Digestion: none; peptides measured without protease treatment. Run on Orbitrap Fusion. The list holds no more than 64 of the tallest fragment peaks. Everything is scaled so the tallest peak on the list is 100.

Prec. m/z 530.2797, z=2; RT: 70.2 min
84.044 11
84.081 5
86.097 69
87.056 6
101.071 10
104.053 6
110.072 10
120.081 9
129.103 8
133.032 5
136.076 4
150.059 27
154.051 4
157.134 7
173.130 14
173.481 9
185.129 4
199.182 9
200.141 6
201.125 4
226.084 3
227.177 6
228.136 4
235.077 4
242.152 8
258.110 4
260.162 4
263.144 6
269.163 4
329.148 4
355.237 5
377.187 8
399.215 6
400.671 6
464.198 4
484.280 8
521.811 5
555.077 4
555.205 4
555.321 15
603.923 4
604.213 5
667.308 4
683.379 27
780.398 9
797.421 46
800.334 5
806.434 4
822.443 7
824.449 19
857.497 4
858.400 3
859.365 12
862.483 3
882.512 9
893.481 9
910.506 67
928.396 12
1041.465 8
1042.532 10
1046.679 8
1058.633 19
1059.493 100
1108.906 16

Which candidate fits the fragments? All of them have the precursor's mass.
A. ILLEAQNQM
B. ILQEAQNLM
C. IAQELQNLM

B; ILQEAQNLM. Compare the matched b and y ions: 3 for A, 10 for B and 8 for C.

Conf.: firm
Matched peaks:
y1	150.059
y2	263.144
y3	377.187
b2	227.177
b3	355.237
b4	484.280
b5	555.321
b6	683.379
b7	797.421
b8	910.506
b7-NH3	780.398
b8-NH3	893.481
a2	199.182
a8	882.512
NL-CO internal	200.141
NL internal	228.136
LQ internal	242.152
QE internal	258.110
QEA internal	329.148
immonium E-H2O	84.044
immonium L/I	86.097
immonium N	87.056
immonium Q	101.071
immonium M	104.053